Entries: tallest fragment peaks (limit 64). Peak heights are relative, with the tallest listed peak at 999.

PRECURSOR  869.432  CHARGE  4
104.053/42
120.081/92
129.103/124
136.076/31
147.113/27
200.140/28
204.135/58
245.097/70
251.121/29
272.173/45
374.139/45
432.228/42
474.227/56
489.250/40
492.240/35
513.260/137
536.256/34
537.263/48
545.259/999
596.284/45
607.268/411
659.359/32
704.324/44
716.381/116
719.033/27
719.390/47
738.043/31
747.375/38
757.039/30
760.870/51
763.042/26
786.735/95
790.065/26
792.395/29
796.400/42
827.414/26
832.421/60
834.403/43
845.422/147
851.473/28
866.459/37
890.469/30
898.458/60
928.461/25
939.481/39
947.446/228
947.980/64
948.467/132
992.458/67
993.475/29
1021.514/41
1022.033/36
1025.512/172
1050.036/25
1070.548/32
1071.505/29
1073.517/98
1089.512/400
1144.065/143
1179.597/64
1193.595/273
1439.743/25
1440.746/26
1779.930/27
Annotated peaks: 545.259 (y11²⁺), 607.268 (b5), 1089.512 (y11), 1193.595 (b21²⁺), 947.446 (b8), 1025.512 (y20-H2O²⁺), 845.422 (y9), 1144.065 (b20²⁺), 513.260 (y11-CH4SO²⁺), 129.103 (y1-H2O), 716.381 (y8), 120.081 (immonium F), 245.097 (int PM(ox)), 992.458 (y10), 947.980 (b16²⁺), 898.458 (b15²⁺), 832.421 (b7), 204.135 (y2), 474.227 (b8²⁺), 760.870 (b13²⁺), 374.139 (int PM(ox)E), 596.284 (b10²⁺), 704.324 (b6), 834.403 (b14²⁺), 104.053 (immonium M), 432.228 (y4), 1021.514 (b17²⁺), 489.250 (y5), 939.481 (b16-NH3²⁺), 492.240 (b4), 536.256 (y11-H2O²⁺), 659.359 (y7), 1071.505 (y11-H2O), 251.121 (a2), 147.113 (y1), 763.042 (b20³⁺), 827.414 (y9-H2O), 928.461 (y10-CH4SO), 1050.036 (b18²⁺)
Best candidate: MFGRDPKDPFSEIFKVFGMGVPM(ox)EGLGGPMGK
Conf.: 99%
Could also be: none
Calculated mass: 3473.6644 Da; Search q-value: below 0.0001; Source protein: Heat shock protein Hsp20 (hsp20, Q6LZE5); Protein positions: 1-32; Organism: Methanococcus maripaludis; Neutral mass: 3473.699 Da; Residues whose order the peaks leave open: M1-R4, P9-F10, S11-I13, M19-G20, L26-G27, P29-M30

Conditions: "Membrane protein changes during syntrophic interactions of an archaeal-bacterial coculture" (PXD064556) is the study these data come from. Species in the dataset: Nitratidesulfovibrio vulgaris str. Hildenborough and Methanococcus maripaludis S2. Sample conditions: material: whole cells; medium: CCMA medium, anaerobic, 37 °C; time: stationary phase. Proteins were cut into peptides with trypsin. Instrument: Orbitrap Exploris 480 (fragmentation by HCD).